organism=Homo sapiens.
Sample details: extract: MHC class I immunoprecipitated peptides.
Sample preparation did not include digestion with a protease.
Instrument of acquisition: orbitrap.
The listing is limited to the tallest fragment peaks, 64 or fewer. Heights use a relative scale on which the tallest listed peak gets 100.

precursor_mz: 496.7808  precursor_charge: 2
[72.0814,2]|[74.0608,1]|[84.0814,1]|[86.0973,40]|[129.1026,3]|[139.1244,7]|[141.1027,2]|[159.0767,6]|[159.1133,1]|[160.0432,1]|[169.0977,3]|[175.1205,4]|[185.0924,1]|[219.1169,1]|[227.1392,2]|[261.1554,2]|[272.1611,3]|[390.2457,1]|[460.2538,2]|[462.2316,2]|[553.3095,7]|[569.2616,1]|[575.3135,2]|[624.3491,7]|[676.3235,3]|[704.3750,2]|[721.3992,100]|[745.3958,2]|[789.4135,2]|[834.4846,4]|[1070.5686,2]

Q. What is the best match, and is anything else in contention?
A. SAIPAYSKR 0.99

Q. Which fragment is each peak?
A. 721.3992 y6, 86.0973 L/I immonium, 553.3095 y4, 624.3491 y5, 159.0767 b2, 834.4846 y7, 175.1205 y1, 272.1611 b3, 169.0977 int PA, 141.1027 int PA-CO, 704.3750 y6-NH3, 390.2457 y3, 84.0814 K-NH3 immonium

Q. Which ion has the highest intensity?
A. It is y6 at m/z 721.3992: the last 6 residues (PAYSKR), charge 1+.

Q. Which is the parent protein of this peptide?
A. Serine palmitoyltransferase 1 (SPTLC1, O15269), residues 173 to 181.

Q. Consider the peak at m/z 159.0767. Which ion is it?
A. At m/z 159.0767 the ion is b2, which denotes the first 2 residues (SA), charge 1+.